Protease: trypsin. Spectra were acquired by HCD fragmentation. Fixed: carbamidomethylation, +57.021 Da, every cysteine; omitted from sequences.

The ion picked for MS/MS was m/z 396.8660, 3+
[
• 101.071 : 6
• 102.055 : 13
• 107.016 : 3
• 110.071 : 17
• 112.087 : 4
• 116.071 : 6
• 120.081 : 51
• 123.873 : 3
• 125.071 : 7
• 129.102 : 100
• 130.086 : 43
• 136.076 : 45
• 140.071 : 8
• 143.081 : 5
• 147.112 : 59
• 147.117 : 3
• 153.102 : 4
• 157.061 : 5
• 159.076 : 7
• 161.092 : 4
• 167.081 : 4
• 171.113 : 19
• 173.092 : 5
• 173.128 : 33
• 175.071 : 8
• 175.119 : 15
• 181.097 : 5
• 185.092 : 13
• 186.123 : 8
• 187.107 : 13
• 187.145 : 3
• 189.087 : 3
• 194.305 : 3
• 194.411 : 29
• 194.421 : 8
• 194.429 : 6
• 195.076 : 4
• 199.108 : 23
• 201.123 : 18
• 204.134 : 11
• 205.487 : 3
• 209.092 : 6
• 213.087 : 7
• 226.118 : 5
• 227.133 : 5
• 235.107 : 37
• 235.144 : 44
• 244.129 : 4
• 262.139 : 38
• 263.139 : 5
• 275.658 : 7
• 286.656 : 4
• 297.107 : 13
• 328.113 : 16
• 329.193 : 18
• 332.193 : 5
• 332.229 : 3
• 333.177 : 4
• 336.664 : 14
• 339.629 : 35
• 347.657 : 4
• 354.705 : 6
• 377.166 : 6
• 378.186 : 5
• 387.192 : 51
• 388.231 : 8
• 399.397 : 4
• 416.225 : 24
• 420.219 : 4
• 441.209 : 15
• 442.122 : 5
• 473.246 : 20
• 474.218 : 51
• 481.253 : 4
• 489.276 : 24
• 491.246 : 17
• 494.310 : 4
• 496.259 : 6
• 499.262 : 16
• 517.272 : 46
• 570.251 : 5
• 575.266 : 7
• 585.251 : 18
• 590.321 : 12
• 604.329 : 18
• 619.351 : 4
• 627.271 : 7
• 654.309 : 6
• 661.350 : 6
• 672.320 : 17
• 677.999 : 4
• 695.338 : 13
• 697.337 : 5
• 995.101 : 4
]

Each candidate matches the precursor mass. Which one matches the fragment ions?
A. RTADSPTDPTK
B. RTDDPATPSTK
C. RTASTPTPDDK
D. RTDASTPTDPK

Result: C, RTASTPTPDDK.

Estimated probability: 0.99
Peak labels: y1 at 147.112 | y2 at 262.139 | y3 at 377.166 | y3²⁺ at 189.087 | y4 at 474.218 | y5 at 575.266 | y6 at 672.320 | y6²⁺ at 336.664 | b3 at 329.193 | b4 at 416.225 | b5 at 517.272 | y1-H2O at 129.102 | y1-NH3 at 130.086 | y2-H2O at 244.129 | y6-H2O at 654.309 | y7-H2O²⁺ at 378.186 | b5-H2O at 499.262 | a4 at 388.231 | a5 at 489.276 | PDD internal at 328.113 | R-NH3 immonium at 112.087